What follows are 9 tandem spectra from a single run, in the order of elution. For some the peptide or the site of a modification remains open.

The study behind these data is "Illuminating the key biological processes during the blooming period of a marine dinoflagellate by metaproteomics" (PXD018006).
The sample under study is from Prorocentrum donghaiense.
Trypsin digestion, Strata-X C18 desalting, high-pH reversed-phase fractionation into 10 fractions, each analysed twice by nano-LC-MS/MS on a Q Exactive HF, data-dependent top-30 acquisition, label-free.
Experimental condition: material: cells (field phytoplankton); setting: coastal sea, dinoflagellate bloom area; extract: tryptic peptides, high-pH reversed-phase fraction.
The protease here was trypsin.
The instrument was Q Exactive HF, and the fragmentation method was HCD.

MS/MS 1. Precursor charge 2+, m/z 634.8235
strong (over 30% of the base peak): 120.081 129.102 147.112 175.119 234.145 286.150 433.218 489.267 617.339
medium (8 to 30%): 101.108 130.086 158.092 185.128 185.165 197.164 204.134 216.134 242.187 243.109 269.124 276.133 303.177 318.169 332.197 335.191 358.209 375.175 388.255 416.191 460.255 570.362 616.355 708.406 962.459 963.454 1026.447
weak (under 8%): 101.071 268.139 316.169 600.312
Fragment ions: 101.108 (a1), 120.081 (imm(F)), 129.102 (y1-H2O), 130.086 (y1-NH3), 147.112 (y1), 216.134 (y2-H2O), 234.145 (y2), 242.187 (b2), 489.267 (y5), 962.459 (y9-CH4SO), 963.454 (b8), 1026.447 (y9)
Possible sequences:
- KLNEM[Oxidation]FPSASK isolated at M+1 (prob. 0.99)
Order taken from the database: K1-L2, N3-F6, P7-S8

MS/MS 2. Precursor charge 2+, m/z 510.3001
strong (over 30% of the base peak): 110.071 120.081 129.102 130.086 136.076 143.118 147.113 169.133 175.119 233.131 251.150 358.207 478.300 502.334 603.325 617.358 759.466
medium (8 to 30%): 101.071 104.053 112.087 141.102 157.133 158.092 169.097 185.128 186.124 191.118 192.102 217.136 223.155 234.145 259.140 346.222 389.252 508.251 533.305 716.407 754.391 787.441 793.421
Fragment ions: 104.053 (imm(M)), 112.087 (imm(R-NH3)), 158.092 (y1-NH3), 175.119 (y1), 233.131 (a2), 259.140 (y2-NH3), 389.252 (y3), 478.300 (p-CH4SO²⁺), 502.334 (y4), 617.358 (y5), 759.466 (y6)
Possible sequences:
- M[Oxidation]IK[Methyl]DLITR (prob. 0.90)
Order taken from the database: M1-I2, I6-T7

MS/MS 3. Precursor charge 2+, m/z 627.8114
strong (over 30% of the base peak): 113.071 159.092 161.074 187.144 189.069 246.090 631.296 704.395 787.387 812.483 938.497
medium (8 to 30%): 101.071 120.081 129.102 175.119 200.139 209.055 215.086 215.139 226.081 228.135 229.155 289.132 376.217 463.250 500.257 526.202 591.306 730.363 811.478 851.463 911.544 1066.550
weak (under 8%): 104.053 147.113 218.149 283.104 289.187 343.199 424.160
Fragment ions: 101.071 (imm(Q)), 104.053 (imm(M)), 120.081 (imm(F)), 129.102 (y1-H2O), 147.113 (y1), 161.074 (a2), 189.069 (b2), 200.139 (y2-H2O), 218.149 (y2), 246.090 (b3), 289.187 (y3), 376.217 (y4), 463.250 (y5), 591.306 (y6), 704.395 (y7), 851.463 (y8), 938.497 (y9), 1066.550 (y11)
Possible sequences:
- GMGASFLQSSAAK (prob. 0.75)

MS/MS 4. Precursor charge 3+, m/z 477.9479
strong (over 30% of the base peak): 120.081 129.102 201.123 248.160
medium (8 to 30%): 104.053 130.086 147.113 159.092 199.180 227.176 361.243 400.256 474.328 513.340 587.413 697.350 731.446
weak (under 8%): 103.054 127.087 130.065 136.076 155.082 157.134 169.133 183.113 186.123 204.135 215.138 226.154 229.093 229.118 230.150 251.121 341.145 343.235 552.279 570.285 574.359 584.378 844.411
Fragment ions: 120.081 (imm(F)), 129.102 (y1-H2O), 130.086 (y1-NH3), 147.113 (y1), 199.180 (internal-LL-CO), 201.123 (a2), 215.138 (internal-LT), 226.154 (internal-KP), 227.176 (internal-LL), 229.118 (b2), 230.150 (y2-H2O), 248.160 (y2), 341.145 (internal-PEN), 343.235 (y3-H2O), 361.243 (y3), 474.328 (y4), 587.413 (y5), 697.350 (b6), 844.411 (b7)
Possible sequences:
- DLKPENFLLLTK isolated at M+1 (prob. 0.99)
Order taken from the database: D1-L2, K3-N6

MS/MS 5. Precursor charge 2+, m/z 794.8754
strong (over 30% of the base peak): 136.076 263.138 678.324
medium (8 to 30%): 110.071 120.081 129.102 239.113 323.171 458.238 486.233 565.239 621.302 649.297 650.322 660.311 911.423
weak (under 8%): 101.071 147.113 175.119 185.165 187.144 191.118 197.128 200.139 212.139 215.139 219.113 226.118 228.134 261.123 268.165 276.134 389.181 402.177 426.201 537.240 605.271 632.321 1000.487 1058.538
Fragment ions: 101.071 (imm(Q)), 110.071 (imm(H)), 120.081 (imm(F)), 136.076 (imm(Y)), 226.118 (internal-PQ), 239.113 (b2), 261.123 (internal-YP), 263.138 (y2), 323.171 (internal-PPQ), 389.181 (internal-PQY), 402.177 (b3), 426.201 (y3), 486.233 (internal-PPQY), 565.239 (b4), 649.297 (internal-PPQYY), 660.311 (b5-H2O), 678.324 (b5), 911.423 (y7), 1000.487 (b8)
Possible sequences:
- HTYYIPPQYYPF (prob. 0.99)
Order taken from the database: H1-T2, P6-Q8, P11-F12

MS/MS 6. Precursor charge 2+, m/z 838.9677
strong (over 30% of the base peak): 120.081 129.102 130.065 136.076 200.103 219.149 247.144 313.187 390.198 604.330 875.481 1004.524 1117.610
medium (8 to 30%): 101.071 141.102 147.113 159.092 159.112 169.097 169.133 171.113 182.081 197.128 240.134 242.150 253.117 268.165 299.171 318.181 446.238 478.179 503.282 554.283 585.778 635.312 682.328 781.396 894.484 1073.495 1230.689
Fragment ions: 120.081 (imm(F)), 129.102 (y1-H2O), 147.113 (y1), 446.238 (y5), 1004.524 (b9), 1117.610 (b10), 1230.689 (b11)
Possible sequences:
- KVTKEEAAFILGQGGK isolated at M+1 (prob. 0.30)

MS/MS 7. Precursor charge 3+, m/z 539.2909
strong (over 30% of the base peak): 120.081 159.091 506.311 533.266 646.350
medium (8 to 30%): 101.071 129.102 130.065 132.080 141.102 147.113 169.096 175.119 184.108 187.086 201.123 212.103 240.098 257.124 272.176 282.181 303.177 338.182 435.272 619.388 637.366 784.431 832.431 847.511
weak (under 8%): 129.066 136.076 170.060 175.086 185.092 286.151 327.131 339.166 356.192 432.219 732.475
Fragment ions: 101.071 (a1), 120.081 (imm(F)), 141.102 (internal-PA-CO), 159.091 (imm(W)), 169.096 (internal-PA), 175.119 (y1), 201.123 (internal-LS), 240.098 (b2-NH3), 257.124 (b2), 282.181 (internal-PAI), 286.151 (y2-NH3), 303.177 (y2), 338.182 (b3-H2O), 339.166 (b3-NH3), 356.192 (b3), 533.266 (y4), 637.366 (b6), 646.350 (y5), 784.431 (b7), 832.431 (y6)
Possible sequences:
- QQVPAIFWLSE[Methyl]QR (prob. 0.60)

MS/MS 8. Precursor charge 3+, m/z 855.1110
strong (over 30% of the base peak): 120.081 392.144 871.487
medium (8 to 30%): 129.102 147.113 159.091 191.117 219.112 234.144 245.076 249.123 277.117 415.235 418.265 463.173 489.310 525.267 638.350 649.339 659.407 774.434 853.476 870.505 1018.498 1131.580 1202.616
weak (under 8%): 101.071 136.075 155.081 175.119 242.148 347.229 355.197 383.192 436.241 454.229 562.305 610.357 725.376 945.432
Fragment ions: 120.081 (imm(F)), 129.102 (y1-H2O), 147.113 (y1), 191.117 (internal-AF-CO), 219.112 (internal-AF), 234.144 (y2), 242.148 (internal-GIA), 245.076 (internal-ED), 249.123 (internal-FE-CO), 277.117 (internal-FE), 347.229 (y3), 383.192 (internal-PN[Deamidated]GL), 392.144 (internal-FED), 418.265 (y4), 454.229 (internal-PN[Deamidated]GLA), 525.267 (internal-PN[Deamidated]GLAA), 659.407 (y7), 774.434 (y8), 853.476 (y9-H2O), 871.487 (y9), 1018.498 (b10), 1131.580 (b11), 1202.616 (b12)
Possible sequences:
- FP[Oxidation]GMLSPSKGIAFEDVPN[Deamidated]GLAALSK (prob. 0.50)
- FPGM[Oxidation]LSPSKGIAFEDVPN[Deamidated]GLAALSK (prob. 0.35)

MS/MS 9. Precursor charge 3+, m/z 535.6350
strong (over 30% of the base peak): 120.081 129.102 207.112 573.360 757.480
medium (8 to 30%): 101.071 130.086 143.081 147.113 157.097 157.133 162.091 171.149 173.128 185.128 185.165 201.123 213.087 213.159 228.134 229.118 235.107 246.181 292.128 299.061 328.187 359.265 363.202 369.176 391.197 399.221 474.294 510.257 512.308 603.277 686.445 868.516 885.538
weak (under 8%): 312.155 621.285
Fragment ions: none made
Possible sequences: unknown